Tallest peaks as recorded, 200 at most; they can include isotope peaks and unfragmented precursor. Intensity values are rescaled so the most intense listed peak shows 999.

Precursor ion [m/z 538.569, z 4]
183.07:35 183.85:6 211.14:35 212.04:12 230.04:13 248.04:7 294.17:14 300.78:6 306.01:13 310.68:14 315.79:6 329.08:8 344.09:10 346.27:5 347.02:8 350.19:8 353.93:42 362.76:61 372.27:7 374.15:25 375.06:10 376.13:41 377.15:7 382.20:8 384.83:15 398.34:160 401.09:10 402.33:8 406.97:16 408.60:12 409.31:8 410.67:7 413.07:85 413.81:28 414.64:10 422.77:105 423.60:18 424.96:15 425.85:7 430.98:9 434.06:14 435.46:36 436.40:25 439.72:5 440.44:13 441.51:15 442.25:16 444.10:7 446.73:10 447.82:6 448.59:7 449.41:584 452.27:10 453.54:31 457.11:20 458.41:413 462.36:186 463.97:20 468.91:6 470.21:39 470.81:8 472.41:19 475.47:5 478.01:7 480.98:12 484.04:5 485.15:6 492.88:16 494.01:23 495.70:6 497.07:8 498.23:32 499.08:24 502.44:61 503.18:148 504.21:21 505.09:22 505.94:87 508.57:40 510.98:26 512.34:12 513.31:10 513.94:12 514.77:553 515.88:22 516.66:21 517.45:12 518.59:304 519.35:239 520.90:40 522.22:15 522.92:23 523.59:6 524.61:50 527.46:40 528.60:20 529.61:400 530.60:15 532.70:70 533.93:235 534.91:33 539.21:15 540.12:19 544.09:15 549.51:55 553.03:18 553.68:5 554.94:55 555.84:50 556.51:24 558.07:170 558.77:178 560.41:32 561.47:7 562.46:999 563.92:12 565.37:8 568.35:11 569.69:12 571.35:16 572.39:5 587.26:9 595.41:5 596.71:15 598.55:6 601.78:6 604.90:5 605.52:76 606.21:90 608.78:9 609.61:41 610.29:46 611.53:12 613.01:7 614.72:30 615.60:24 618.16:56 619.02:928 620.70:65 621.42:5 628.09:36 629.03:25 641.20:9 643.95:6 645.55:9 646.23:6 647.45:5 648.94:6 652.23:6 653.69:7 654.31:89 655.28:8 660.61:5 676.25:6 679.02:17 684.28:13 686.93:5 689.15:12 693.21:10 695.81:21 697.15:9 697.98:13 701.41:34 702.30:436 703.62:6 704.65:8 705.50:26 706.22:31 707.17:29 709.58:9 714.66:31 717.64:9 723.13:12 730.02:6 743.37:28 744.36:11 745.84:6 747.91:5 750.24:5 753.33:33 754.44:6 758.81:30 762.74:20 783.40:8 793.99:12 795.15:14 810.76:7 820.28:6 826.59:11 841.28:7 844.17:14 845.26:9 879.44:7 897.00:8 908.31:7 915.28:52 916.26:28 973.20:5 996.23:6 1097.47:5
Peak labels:
376.13 y(1)+
398.34 y(5)++
462.36 y(6)++
562.46 y(8)++
619.02 y(9)++
413.07 y(9)+++
654.31 y(10)++
529.61 b(3)+
743.37 b(5)+
422.77 b(6)++
458.41 b(7)++
514.77 b(8)++
558.77 b(9)++
505.94 b(8)-H2O++
606.21 b(10)-H2O++
377.15 y(1)+ 13C
530.60 b(3)+ 13C
744.36 b(5)+ 13C
Match: (tmt)-VLSVDTALSIQAHPNK(tmt) (confident)
Intensity explained: 46%; Backbone bonds with an ion: 9 of 15; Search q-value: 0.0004; Taxon: Mus musculus; Measured neutral mass: 2150.247 Da

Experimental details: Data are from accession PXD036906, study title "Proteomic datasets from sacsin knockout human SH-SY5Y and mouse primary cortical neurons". Organism(s): Mus musculus. Peptides were produced with trypsin as the protease. For these spectra the fragmentation method was CID. Low-resolution MS/MS; allow 0.5 m/z on fragment masses.